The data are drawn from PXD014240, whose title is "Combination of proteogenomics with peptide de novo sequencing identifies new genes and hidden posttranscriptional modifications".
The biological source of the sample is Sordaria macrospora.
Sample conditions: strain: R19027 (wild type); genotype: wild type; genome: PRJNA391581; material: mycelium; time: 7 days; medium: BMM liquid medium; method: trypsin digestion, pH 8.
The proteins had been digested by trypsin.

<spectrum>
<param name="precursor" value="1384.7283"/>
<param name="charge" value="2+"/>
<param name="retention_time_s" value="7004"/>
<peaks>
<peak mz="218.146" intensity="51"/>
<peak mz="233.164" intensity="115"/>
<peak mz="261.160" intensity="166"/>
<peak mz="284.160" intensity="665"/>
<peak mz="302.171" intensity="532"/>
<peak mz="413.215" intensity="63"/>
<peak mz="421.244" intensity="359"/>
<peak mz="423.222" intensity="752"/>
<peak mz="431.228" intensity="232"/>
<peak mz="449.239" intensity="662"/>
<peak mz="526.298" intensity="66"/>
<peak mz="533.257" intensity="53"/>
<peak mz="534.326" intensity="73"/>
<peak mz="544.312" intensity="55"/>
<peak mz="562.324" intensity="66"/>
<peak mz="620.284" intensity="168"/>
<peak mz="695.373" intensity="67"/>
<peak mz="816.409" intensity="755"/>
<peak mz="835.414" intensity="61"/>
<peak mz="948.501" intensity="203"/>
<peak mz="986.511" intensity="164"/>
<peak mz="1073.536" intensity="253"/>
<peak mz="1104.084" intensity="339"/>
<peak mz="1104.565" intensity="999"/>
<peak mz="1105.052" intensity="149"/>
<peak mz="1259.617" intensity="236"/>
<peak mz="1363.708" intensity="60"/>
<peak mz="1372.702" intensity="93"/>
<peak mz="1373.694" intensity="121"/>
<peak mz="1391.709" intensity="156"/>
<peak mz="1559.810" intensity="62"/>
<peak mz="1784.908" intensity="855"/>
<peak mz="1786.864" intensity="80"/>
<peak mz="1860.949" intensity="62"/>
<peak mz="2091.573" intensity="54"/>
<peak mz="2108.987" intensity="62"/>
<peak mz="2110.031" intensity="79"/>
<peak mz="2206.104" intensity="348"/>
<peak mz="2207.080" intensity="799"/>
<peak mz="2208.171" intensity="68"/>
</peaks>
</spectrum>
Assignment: STLFIPPIDPESVIWSGLPVSADEAK
Confidence: near certain
PTMs: none; Molecular formula: C128H198N28O40; Calculated monoisotopic mass: 2767.4320 Da; Precursor mass error: +3.6 ppm; Backbone bonds with an ion: 13 of 25; Organism: Sordaria macrospora; Order not shown by the fragments: S1-L3, P7-D9, P10-V13, G17-L18, P19-V20, A22-E24, A25-K26
Assignments:
218.146 → y(2)
233.164 → internal LF-CO
261.160 → internal LF
284.160 → b(3)-H2O
302.171 → b(3)
421.244 → a(4)
423.222 → internal PPID
431.228 → b(4)-H2O
449.239 → b(4)
533.257 → y(5)
534.326 → a(5)
544.312 → b(5)-H2O
562.324 → b(5)
620.284 → y(6)
816.409 → y(8)
835.414 → y(16)-H2O++
986.511 → y(10)
1073.536 → y(11)
1104.084 → y(21)++
1259.617 → y(12)
1372.702 → y(13)
1373.694 → y(13) isotope
1784.908 → y(17)
2110.031 → y(20)
2207.080 → y(21)